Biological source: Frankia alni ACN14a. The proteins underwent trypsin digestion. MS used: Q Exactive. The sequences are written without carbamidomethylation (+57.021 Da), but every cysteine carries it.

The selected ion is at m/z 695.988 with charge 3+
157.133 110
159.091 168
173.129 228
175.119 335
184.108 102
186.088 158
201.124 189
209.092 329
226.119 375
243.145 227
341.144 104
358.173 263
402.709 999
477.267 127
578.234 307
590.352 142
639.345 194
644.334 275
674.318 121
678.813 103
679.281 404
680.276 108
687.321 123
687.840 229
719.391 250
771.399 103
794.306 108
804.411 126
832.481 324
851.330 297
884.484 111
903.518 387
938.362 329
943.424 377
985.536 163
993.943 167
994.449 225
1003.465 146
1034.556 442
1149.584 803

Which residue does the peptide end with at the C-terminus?
Arginine, symbol R.

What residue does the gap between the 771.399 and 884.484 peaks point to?
For a gap of 113.085, the match is leucine or isoleucine (L/I), with residue mass 113.084.

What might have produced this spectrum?
VTAEDRVLTYSGDTGACDR
Assignment confidence: 99%

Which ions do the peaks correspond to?
a2+ at 173.129; y1+ at 175.119; b2+ at 201.124; y5+ at 578.234; y6+ at 679.281; b7+ at 771.399; y7+ at 794.306; y8+ at 851.330; b8+ at 884.484; y9+ at 938.362; y17++ at 943.424; b9+ at 985.536; y18++ at 993.943; y18++ isotope at 994.449
Another precursor seems to contribute: NKDMALELTSAAK, charge 2, m/z 696.36; its peaks: b2+ at 243.145; b3+ at 358.173; y5+ at 477.267; y6+ at 590.352; y7+ at 719.391; y8+ at 832.481; y9+ at 903.518; y10+ at 1034.556; y11+ at 1149.584